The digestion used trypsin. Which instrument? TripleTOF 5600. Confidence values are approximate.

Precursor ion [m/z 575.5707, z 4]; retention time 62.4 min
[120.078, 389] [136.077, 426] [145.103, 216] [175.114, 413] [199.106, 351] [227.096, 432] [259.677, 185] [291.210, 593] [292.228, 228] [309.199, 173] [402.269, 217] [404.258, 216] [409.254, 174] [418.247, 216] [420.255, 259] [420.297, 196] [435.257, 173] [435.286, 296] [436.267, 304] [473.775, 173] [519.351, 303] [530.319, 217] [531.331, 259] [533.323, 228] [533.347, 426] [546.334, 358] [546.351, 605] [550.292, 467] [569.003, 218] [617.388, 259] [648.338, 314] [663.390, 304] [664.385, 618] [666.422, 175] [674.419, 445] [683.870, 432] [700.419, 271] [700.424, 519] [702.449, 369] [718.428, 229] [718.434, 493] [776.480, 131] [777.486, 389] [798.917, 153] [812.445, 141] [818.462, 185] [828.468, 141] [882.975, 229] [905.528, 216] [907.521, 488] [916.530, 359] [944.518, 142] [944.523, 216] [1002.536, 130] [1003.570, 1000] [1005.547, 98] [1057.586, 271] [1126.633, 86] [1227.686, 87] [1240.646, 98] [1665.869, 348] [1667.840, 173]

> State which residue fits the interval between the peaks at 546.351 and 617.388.
The peaks are 71.037 apart, matching alanine (A) with residue mass 71.037.

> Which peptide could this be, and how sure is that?
(itraq4)-K(itraq4)EAETVM(ox)FGAIDAVLEK(itraq4) (prob. 0.95)

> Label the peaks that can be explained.
120.078: Imm-F
291.210: y1
309.199: b3^2
420.255: y2
473.775: b6^2
530.319: y9^2
533.347: y3
546.351: b2
617.388: b3
798.917: b12^2
818.462: y6
1240.646: b8
1665.869: y14-NH3
1667.840: b13

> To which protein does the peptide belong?
3-ketoacyl-CoA synthase 20 (KCS20, Q9FG87), residues 183 to 199 (not unique: other genes encoding it, 5).

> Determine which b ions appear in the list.
b2, b3, b6, b8, b12 and b13.

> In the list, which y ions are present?
y1, y2, y3, y6 and y9.